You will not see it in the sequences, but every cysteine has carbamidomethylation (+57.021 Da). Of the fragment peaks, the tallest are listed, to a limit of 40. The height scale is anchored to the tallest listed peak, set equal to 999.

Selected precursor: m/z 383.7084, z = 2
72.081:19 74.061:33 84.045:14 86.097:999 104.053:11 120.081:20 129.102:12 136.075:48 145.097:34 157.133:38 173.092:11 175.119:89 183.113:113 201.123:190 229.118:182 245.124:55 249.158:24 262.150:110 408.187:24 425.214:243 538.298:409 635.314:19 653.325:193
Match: LSYANAK
Certainty: fairly high
Competing matches: none close
Modified residues: none | Formula: C34H55N9O11 | Monoisotopic mass: 765.4021 Da | Backbone bonds with an ion: 2 of 6 | From protein: Tryptophan--tRNA ligase, cytoplasmic (A0A7M7QWN6) | Residues: 166-172 | Neutral mass: 765.402 Da | Stretches of unproven order: Y3-K7
Assignments: 653.33 y6, 201.12 b2 +LS, 129.10 y1-H2O, 635.31 y6-H2O, 183.11 b2-H2O, 86.10 immonium L/I, 136.08 immonium Y

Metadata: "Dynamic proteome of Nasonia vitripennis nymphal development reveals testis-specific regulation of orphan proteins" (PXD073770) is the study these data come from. Material from Nasonia vitripennis was analysed. Proteolysis was carried out with trypsin. Acquired on Q Exactive HF.